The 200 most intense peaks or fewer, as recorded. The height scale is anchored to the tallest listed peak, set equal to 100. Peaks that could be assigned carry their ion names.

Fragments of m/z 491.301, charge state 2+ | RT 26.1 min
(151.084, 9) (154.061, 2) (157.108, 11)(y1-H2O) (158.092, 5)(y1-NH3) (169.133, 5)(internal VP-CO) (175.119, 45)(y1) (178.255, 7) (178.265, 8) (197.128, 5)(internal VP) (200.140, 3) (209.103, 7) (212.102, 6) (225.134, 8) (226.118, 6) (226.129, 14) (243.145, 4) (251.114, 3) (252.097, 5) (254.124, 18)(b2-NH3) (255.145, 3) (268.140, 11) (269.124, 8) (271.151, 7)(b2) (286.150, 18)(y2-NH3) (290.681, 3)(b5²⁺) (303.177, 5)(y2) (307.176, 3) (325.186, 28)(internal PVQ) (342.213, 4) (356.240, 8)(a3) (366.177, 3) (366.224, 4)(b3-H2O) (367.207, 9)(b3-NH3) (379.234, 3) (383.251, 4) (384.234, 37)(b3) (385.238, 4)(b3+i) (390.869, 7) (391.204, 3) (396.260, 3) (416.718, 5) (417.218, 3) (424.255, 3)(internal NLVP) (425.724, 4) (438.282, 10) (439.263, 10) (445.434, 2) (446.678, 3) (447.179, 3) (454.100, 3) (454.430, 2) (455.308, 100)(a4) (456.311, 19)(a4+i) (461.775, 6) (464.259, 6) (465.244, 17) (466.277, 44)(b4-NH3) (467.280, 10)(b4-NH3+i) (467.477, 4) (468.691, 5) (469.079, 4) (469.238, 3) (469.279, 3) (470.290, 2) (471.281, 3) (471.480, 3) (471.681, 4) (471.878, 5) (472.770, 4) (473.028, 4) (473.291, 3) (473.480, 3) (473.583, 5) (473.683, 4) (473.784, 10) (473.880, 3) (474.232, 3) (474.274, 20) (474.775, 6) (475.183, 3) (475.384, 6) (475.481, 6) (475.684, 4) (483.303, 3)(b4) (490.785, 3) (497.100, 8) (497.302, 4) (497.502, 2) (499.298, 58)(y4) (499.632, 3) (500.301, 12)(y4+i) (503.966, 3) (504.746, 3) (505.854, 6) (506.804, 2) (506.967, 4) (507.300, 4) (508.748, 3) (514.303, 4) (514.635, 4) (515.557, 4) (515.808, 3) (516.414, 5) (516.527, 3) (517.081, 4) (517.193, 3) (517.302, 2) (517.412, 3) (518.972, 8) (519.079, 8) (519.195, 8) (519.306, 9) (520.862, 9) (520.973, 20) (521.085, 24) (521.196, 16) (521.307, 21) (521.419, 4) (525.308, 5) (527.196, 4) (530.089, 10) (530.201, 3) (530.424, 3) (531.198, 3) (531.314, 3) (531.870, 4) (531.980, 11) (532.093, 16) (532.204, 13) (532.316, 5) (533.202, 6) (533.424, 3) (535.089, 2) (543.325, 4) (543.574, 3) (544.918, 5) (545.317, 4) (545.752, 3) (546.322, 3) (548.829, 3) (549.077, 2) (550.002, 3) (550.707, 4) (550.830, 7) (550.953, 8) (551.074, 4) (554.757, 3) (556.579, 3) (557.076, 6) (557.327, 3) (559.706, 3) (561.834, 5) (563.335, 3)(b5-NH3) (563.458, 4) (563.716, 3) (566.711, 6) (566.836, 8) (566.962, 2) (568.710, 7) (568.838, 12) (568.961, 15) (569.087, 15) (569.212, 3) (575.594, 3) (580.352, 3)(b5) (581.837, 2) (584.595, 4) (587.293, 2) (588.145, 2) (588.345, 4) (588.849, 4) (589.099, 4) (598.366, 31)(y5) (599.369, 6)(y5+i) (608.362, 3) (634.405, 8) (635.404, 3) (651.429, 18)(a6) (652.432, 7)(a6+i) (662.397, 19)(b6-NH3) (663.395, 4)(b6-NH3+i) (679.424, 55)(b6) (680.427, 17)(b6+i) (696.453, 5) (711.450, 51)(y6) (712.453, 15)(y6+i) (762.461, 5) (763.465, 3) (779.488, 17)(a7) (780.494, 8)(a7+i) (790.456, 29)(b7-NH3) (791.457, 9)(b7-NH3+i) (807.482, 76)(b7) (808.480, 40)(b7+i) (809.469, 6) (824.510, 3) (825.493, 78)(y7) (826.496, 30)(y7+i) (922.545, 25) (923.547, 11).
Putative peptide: RNLVPVQR
How sure: high
Lower-ranked matches: none
Formula: C42H76N16O11
Calculated monoisotopic mass: 980.5879 Da
Bond coverage: 7 of 7
Neutral mass: 980.587 Da
Order not fixed by the main ion series: none

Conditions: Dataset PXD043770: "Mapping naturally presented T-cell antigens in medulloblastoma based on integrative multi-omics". The sample derives from Homo sapiens. Digestion protocol: none (no protease). Instrument: Orbitrap Fusion Lumos; fragmentation: CID.